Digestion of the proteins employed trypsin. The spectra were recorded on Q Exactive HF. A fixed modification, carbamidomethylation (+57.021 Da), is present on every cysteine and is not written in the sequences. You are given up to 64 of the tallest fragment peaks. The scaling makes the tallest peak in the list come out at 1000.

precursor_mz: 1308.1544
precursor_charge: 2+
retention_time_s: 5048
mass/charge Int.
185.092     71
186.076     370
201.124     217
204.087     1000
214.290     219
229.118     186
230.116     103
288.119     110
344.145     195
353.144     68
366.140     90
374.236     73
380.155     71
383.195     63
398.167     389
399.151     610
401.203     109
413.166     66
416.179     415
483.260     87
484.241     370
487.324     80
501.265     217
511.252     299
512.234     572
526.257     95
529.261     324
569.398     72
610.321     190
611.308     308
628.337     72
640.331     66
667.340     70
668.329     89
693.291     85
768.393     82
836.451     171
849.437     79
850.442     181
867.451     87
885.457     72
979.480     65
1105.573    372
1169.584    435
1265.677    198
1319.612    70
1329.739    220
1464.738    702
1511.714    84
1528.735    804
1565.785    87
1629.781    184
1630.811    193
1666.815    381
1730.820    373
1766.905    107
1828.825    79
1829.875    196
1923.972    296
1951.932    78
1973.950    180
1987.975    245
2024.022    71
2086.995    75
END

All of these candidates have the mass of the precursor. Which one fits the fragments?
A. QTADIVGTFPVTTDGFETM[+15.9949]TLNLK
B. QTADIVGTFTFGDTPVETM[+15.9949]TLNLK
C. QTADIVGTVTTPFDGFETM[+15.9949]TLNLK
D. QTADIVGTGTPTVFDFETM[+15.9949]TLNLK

C; QTADIVGTVTTPFDGFETM[+15.9949]TLNLK. Matches among the b and y ions: 11 for A, 10 for B, 15 for C and 10 for D.

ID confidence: 0.99
Fragment matches:
201.124 → TV internal
229.118 → DI internal
230.116 → b2
288.119 → TAD internal
374.236 → y3
398.167 → b4-H2O
399.151 → b4-NH3
401.203 → TADI internal
416.179 → b4
487.324 → y4
501.265 → a5
511.252 → b5-H2O
512.234 → b5-NH3
529.261 → b5
610.321 → b6-H2O
611.308 → b6-NH3
628.337 → b6
667.340 → b7-H2O
668.329 → b7-NH3
693.291 → PFDGFE internal
768.393 → b8-H2O
836.451 → y7
867.451 → b9-H2O
885.457 → b9
1169.584 → y10
1464.738 → y13-CH4SO
1511.714 → y13-NH3
1528.735 → y13
1565.785 → y14-CH4SO
1629.781 → y14
1730.820 → y15
1829.875 → y16
1923.972 → y18-CH4SO
1987.975 → y18
2086.995 → y19